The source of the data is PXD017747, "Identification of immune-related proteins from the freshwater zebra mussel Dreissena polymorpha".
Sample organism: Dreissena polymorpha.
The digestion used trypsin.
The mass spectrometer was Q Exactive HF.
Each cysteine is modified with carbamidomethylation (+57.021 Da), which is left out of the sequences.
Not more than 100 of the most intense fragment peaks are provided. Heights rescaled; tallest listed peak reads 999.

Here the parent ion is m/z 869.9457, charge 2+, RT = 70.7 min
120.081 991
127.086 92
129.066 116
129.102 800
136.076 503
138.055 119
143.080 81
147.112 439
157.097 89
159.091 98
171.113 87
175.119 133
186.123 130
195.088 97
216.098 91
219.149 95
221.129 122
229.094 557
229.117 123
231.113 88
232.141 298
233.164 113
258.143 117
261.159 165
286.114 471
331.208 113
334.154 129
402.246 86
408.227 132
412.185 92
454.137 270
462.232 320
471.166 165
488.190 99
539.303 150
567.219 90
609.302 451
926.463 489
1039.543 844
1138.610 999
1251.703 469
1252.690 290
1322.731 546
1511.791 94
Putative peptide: NNGMAIVLNCIHAVGR [firm]
PTMs: only the fixed ones
Formula: C72H123N25O21S2
Precursor mass error: +0.1 ppm
Explained intensity: 54%
Bond coverage: 12 of 15
Protein: Transgelin (DPMN_103316, A0A9D4H5V8)
Protein's organism: Dreissena polymorpha
Observed mass: 1737.877 Da
Peak assignments:
129.102,internal-VG-CO
157.097,internal-VG
171.113,internal-AV
175.119,y1
229.094,b2
232.141,y2
286.114,b3
331.208,y3
402.246,y4
471.166,b5-NH3
488.190,b5
539.303,y5
926.463,y8
1039.543,y9
1138.610,y10
1251.703,y11
1322.731,y12